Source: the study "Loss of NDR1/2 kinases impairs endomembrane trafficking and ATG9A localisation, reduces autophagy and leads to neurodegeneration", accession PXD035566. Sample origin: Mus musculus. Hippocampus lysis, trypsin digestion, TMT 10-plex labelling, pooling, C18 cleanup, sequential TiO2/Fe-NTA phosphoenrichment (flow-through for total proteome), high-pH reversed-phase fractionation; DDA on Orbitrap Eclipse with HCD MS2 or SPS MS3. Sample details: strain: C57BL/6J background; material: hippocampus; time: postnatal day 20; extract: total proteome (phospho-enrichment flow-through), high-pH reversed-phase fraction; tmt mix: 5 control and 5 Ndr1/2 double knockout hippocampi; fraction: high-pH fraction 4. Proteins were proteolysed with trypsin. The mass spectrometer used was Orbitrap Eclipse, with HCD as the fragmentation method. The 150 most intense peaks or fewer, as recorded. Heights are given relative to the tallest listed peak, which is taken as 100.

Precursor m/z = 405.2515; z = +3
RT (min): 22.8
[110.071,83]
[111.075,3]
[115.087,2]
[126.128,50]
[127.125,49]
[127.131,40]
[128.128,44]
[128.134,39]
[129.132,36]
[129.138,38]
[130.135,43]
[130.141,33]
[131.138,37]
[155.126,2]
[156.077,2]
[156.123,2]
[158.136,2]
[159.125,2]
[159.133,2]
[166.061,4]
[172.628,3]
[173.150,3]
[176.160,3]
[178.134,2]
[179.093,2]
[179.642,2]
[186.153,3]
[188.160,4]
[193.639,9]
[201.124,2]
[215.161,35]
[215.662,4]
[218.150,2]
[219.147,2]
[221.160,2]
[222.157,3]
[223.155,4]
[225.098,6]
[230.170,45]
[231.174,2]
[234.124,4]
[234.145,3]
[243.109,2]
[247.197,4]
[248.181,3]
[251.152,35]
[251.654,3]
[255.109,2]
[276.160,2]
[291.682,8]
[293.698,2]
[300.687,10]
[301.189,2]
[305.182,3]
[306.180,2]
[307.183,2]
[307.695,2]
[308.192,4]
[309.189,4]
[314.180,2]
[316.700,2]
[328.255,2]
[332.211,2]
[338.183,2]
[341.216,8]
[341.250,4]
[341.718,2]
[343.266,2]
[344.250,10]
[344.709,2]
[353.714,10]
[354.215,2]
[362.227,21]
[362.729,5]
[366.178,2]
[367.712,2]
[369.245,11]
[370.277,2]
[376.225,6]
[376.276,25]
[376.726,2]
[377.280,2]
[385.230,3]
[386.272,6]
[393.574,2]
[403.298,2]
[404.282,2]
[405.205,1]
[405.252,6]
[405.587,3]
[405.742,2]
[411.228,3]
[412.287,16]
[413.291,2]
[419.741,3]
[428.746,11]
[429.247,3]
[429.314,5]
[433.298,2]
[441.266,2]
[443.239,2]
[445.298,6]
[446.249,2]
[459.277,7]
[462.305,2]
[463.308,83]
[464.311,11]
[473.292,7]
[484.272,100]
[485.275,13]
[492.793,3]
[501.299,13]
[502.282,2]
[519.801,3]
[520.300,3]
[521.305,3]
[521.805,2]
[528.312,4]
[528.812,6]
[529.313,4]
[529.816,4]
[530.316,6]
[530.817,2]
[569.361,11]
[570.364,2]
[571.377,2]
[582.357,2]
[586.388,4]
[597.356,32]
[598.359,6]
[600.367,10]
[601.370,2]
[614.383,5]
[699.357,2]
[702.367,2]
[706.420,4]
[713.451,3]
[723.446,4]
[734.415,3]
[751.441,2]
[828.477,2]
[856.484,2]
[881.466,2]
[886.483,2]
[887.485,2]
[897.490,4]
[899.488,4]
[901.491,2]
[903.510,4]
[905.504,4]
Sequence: [+229.1629]-RNGPPSK[+229.1629]
Conf.: more likely than not, 65%
Other possibilities: something unlisted (less likely, 35%)
Peak identities:
126.128 reporter ion
127.125 reporter ion
127.131 reporter ion
128.128 reporter ion
128.134 reporter ion
129.132 reporter ion
129.138 reporter ion
130.135 reporter ion
130.141 reporter ion
131.138 reporter ion
193.639 b1(2+)
223.155 y2-H2O(2+)
230.170 intact tag
231.174 intact tag M+1
367.712 b5-NH3(2+)
376.225 b5(2+)
376.276 y1
376.726 b5(2+) M+1
377.280 y1 M+1
386.272 b1
405.252 precursor(3+)
405.587 precursor(3+) M+1
411.228 b6-NH3(2+)
419.741 b6(2+)
445.298 y2-H2O
463.308 y2
464.311 y2 M+1
723.446 a5
734.415 b5-NH3
751.441 b5
828.477 y6